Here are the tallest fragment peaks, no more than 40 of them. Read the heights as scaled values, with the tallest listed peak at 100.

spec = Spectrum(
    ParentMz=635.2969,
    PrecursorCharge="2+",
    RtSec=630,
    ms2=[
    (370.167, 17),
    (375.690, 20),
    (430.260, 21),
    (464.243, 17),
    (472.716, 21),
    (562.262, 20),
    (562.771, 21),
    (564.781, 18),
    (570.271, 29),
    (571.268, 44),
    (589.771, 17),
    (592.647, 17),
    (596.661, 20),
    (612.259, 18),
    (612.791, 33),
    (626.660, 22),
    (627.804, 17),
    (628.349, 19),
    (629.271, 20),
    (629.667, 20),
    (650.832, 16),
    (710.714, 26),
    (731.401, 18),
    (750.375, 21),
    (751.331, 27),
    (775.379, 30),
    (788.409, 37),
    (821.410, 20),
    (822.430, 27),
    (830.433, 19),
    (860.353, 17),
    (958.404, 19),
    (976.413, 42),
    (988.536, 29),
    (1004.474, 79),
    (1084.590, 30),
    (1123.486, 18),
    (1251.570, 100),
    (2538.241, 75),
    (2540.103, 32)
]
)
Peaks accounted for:
- y6+, 788.409
- y8+ +TD, 1004.474
- y9++ +H, 571.268
- b5+, 629.271
- b8+ +FEA, 976.413
- b9+ +F, 1123.486
- y9-H2O++, 562.262
- b8-H2O+, 958.404
Top candidate: (cam)-AHTDFFEAFK (moderate, 70%)

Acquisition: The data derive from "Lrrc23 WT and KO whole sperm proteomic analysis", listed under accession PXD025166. The sample originates from Mus musculus. Recorded for this sample: material: sperm; genotype: wild type; extract: urea lysate, trypsin digest. Digestion was done with trypsin. Recorded on timsTOF Pro.